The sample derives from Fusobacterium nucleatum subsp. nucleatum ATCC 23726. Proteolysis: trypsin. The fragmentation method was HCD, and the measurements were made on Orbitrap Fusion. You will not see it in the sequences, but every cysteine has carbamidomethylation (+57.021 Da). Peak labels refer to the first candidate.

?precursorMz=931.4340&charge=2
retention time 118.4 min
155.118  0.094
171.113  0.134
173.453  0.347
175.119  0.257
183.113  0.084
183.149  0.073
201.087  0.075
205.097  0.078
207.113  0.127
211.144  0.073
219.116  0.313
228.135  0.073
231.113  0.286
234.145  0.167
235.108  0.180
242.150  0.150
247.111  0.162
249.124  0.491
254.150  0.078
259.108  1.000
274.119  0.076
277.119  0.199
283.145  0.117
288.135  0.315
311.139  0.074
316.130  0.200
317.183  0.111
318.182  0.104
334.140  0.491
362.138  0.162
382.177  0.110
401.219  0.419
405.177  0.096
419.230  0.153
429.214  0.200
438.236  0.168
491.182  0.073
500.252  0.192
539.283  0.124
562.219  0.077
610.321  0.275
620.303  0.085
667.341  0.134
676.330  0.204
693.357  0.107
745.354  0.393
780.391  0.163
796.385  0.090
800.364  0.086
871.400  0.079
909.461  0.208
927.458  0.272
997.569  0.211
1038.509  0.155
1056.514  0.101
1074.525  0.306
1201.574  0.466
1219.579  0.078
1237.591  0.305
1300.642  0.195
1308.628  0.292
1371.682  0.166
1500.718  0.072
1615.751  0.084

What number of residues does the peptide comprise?
The peptide has 15 residues.

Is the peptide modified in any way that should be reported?
Yes, report oxidation on M1.

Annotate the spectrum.
175.12: y1 | 183.11: b2-CH4SO | 219.12: a2 | 247.11: b2 | 334.14: a3 | 362.14: b3 | 491.18: b4 | 562.22: b5 | 667.34: y5 | 796.39: y6 | 909.46: y7 | 1038.51: y8 | 1201.57: y9 | 1300.64: y10 | 1371.68: y11 | 1500.72: y12 | 1615.75: y13

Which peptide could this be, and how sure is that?
M[+15.9949]VDEAVYELETYLDR, 99%